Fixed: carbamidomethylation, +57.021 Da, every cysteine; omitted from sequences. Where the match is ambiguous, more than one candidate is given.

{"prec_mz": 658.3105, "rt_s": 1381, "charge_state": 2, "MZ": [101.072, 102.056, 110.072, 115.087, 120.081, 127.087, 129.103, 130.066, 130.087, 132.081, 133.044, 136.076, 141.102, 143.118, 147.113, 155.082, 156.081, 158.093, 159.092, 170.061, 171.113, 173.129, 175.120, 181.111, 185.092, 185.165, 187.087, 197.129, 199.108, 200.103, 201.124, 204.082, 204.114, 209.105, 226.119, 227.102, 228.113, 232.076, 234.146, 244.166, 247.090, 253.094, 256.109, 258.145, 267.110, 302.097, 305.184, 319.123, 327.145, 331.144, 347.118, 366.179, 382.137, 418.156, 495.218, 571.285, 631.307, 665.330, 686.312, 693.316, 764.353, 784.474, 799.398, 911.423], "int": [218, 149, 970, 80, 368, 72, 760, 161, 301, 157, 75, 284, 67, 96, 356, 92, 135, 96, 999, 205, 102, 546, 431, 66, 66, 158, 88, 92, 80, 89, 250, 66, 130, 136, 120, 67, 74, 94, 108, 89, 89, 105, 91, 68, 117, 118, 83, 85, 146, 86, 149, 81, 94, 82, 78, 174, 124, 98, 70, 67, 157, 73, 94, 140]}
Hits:
  WCAVLDHEASK | 99%
PTMs: only the fixed ones
Matched intensity: 44%
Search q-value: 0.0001
Protein's organism: Cavia porcellus
Residues whose order the peaks leave open: W1-C2, H7-E8
Explained peaks:
147.113 → y1
234.146 → y2
305.184 → y3
571.285 → y5
686.312 → y6
799.398 → y7
347.118 → b2
418.156 → b3
129.103 → y1-18
130.087 → y1-17
319.123 → a2
331.144 → CAV internal
366.179 → LDH internal
382.137 → DHE internal
495.218 → LDHE internal
102.056 → imm. E
110.072 → imm. H
133.044 → imm. C(cam)
159.092 → imm. W

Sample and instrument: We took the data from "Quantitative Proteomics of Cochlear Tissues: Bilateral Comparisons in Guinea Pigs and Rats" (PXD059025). Species in the dataset: Rattus norvegicus and Cavia porcellus. Sample details: run type: fraction series; material: cochlea (whole tissue); health: healthy; extract: SDS-PAGE in-gel trypsin digest; fraction: gel slice 4. For digestion, trypsin was used. Recorded with HCD fragmentation (instrument: Q Exactive).